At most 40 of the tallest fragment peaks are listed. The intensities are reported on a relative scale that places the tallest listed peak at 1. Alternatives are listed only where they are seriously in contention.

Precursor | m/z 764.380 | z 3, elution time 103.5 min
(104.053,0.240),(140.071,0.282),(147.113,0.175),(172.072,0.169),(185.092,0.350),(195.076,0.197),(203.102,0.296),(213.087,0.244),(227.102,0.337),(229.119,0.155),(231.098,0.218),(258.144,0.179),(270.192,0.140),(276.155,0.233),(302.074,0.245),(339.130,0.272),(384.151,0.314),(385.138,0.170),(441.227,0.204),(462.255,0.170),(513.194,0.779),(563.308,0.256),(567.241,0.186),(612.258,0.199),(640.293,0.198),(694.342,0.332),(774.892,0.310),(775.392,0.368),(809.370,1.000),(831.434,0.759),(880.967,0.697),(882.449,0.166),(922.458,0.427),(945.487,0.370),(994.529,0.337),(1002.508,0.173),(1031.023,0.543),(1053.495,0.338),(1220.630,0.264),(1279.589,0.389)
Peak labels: y1 +K = 147.113, y2 +E = 276.155, y4 +SV = 462.255, y5 +T = 563.308, y6 +M = 694.342, y7 +D = 809.370, y8 +L = 922.458, y9 +M = 1053.495, y11 +PE = 1279.589, y11²⁺ = 640.293, y13²⁺ +RL = 774.892, y14²⁺ +L = 831.434, y15²⁺ +V = 880.967, y16²⁺ +E = 945.487, y17²⁺ +N = 1002.508, y18²⁺ +G = 1031.023, b2 +ET = 231.098, y2-H2O = 258.144, b2-H2O = 213.087, b4-H2O = 384.151, b4-NH3 = 385.138, b5-H2O = 513.194, b6-H2O = 612.258, b8-H2O²⁺ = 441.227, b9-H2O = 994.529, b11-H2O = 1220.630, a2 = 203.102, int GN = 172.072, int PE = 227.102, int EV = 229.119, int LR = 270.192, M immonium = 104.053, y13²⁺ 13C = 775.392
Likeliest peptide: ETGNEVLRLPEMLDMTSVEK (0.99)
Modifications: none
Explained intensity: 87%
Bonds covered: 15 of 19
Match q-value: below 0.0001
Protein match: Lactate dehydrogenase (BSQ49_06755, A0A3S6QQF8)
Measured neutral mass: 2290.118 Da

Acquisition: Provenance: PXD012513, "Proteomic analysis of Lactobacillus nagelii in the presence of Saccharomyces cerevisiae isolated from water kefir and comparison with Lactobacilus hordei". Sample details: organism: Liquorilactobacillus hordei; strain: TMW 1.1822; material: whole culture cells; treatment: none (single culture); time: 10 hour; medium: water kefir medium. Proteins were digested with trypsin. MS2 spectra: HCD, acquired on Q Exactive HF.